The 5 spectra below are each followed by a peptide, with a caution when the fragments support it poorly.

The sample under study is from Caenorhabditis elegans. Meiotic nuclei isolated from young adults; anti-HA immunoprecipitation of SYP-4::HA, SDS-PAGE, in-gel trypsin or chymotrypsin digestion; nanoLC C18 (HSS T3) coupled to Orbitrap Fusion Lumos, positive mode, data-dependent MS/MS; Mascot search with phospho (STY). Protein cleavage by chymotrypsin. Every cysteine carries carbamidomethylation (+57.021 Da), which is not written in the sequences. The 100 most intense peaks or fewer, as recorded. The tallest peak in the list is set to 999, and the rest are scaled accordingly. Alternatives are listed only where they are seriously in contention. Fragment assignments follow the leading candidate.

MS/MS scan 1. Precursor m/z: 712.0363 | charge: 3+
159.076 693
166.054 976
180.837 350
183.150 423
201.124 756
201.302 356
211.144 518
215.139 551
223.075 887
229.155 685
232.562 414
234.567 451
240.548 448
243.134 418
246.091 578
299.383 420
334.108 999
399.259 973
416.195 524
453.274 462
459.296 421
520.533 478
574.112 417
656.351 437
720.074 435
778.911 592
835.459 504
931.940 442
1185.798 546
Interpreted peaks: none
Proposed sequence: unassigned

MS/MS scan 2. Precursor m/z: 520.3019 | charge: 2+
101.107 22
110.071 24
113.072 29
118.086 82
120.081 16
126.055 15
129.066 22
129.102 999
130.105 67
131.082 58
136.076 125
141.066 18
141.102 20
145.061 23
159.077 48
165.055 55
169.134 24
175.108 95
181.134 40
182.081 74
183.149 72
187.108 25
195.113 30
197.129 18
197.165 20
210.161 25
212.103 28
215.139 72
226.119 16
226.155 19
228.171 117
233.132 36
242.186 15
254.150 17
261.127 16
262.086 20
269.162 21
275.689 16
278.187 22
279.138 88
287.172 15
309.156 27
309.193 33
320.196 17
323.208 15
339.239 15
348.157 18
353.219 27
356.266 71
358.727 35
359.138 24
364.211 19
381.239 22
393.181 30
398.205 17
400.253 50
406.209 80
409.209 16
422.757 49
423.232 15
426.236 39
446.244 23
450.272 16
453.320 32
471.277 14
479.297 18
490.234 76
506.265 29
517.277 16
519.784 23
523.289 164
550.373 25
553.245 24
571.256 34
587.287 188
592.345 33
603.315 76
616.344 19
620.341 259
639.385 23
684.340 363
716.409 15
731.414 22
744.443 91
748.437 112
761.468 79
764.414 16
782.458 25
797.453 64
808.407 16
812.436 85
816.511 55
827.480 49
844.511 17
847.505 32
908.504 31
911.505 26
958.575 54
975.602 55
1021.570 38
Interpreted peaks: 684.34 is y6, 620.34 is y6-CH4SO, 587.29 is y5, 523.29 is y5-CH4SO, 228.17 is b2, 748.44 is y7-CH4SO, 744.44 is b7-NH3, 279.14 is y2, 812.44 is y7, 406.21 is internal PPPN, 761.47 is b7, 490.23 is y4, 215.14 is y2-CH4SO, 356.27 is b3, 426.24 is y4-CH4SO, 453.32 is b4, 847.51 is y8-CH4SO, 908.50 is b8, 393.18 is y3, 309.16 is internal PPN, 911.51 is y8, 550.37 is b5, 210.16 is b2-H2O, 359.14 is internal PNM(ox), 553.25 is internal PPPNM(ox), 446.24 is b8-NH3 2+, 101.11 is a1, 381.24 is b7 2+, 398.21 is y7-NH3 2+, 844.51 is b8-CH4SO, 275.69 is b5 2+, 261.13 is y2-H2O, 339.24 is b3-NH3, 323.21 is internal KPP
Proposed sequence: KVKPPPNM(ox)L 90%
Intensity explained: 42%
Order not shown by the fragments: none

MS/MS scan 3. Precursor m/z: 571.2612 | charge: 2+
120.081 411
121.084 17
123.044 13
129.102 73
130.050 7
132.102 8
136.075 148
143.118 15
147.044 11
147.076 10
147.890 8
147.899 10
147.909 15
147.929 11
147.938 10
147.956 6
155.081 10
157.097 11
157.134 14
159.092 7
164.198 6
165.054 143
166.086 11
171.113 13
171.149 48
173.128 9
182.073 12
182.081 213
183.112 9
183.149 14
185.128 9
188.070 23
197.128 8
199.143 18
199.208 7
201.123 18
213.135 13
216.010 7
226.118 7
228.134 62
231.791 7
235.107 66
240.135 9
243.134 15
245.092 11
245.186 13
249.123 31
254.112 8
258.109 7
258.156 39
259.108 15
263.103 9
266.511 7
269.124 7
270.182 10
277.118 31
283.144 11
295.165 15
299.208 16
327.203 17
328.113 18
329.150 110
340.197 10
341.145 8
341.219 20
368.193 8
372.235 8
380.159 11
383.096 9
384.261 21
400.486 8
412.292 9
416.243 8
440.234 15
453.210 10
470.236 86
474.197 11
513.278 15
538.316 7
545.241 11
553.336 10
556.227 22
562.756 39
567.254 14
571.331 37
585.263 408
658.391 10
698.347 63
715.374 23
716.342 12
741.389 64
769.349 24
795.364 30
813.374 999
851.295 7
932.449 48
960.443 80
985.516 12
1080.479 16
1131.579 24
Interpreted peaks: 813.37 is b7, 120.08 is imm F, 585.26 is b5, 182.08 is y1, 136.08 is imm Y, 329.15 is y2, 470.24 is b4, 960.44 is b8, 235.11 is internal DF-CO, 698.35 is b6, 932.45 is a8, 258.16 is b2, 795.36 is b7-H2O, 556.23 is internal PDDLD, 328.11 is internal PDD, 121.08 is imm F isotope, 567.25 is b5-H2O, 453.21 is b4-NH3, 263.10 is internal DF
Proposed sequence: RTPDDLDFY 95%
Intensity explained: 67%
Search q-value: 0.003
Source protein: Peroxidase skpo-1 (skpo-1, Q20616)
Protein's organism: Caenorhabditis elegans
Order not shown by the fragments: R1-T2, P3-D4

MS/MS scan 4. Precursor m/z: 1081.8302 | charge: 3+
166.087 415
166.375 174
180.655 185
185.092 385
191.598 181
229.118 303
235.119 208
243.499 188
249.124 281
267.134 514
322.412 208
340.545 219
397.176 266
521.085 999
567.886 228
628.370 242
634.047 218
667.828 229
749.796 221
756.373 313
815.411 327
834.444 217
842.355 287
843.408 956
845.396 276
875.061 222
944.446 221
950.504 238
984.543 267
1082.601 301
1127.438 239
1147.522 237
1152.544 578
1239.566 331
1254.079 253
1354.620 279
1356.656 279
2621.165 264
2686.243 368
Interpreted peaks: 843.41 is b9, 1152.54 is b12, 267.13 is y2, 166.09 is y1, 1239.57 is b13, 815.41 is a9, 756.37 is b8, 249.12 is y2-H2O, 397.18 is internal SPPD, 2621.17 is b26, 1254.08 is b24 2+, 667.83 is b14-H2O 2+
Proposed sequence: GRNSGGINSPPDSIVM(ox)ESHPSWGQGGQVETF 90%
Intensity explained: 39%
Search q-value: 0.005
Source protein: Intermediate filament protein ifb-2 (ifb-2, Q19286)
Protein's organism: Caenorhabditis elegans
Order not shown by the fragments: G1-N8, P10-D12, I14-Q24, Q27-E29

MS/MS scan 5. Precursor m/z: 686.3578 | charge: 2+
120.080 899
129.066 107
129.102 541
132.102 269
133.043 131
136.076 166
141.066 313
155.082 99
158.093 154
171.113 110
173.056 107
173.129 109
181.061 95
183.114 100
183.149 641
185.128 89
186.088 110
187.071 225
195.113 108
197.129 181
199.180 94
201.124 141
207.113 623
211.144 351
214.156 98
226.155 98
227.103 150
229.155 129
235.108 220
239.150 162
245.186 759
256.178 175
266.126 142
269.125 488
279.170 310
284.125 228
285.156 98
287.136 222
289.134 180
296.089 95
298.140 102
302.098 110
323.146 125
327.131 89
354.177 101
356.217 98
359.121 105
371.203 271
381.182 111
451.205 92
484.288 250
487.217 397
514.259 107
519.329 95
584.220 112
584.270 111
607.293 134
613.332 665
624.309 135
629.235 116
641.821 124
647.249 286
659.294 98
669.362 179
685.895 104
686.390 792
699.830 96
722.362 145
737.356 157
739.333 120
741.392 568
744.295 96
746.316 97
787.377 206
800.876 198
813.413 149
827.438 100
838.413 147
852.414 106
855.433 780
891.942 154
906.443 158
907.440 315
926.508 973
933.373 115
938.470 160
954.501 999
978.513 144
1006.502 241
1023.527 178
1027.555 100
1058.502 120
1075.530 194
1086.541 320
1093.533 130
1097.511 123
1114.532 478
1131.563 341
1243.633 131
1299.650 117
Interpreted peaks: none
Proposed sequence: none found